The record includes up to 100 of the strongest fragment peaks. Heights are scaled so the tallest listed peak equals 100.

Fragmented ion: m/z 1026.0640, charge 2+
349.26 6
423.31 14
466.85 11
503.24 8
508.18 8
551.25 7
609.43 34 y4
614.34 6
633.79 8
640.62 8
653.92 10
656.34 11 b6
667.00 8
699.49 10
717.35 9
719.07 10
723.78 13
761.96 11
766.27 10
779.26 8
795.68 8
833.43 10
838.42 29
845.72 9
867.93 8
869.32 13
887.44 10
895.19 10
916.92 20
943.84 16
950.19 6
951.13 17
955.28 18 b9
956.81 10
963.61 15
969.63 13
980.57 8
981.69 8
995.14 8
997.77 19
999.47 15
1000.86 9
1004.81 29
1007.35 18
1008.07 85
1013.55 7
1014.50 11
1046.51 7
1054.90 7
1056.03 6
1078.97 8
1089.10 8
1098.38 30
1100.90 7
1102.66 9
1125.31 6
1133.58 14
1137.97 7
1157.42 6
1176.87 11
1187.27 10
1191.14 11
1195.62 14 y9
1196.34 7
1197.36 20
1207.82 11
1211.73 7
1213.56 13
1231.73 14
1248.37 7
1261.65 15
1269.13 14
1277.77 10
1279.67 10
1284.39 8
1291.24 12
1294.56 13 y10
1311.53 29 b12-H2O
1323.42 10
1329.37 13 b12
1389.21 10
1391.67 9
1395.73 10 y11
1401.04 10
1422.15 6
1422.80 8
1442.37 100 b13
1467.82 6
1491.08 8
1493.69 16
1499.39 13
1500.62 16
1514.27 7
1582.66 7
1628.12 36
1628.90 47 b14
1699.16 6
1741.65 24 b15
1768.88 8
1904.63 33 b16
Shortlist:
#1 [Carbamyl]-VTLADITVVC[Carbamidomethyl]TLLWLYK, probability 90%
Modified residues: carbamylation on the N-terminus and carbamidomethylation on C10
Elemental formula: C96H155N21O26S
Error: -1.9 ppm
Bonds covered: 9 of 16
Source protein: Elongation factor 1-gamma (EEF1G, P26641)
Position in protein: 157-173
Stretches of unproven order: V1-I6, C10-L12

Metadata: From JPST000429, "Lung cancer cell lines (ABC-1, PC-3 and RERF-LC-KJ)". Material from Homo sapiens was analysed. Experimental condition: strain: PC-3; material: cells; health: lung adenocarcinoma. Peptides were produced with trypsin as the protease. The spectra come from LTQ Orbitrap, and fragmentation was by CID. Low-resolution MS/MS; allow 0.5 m/z on fragment masses.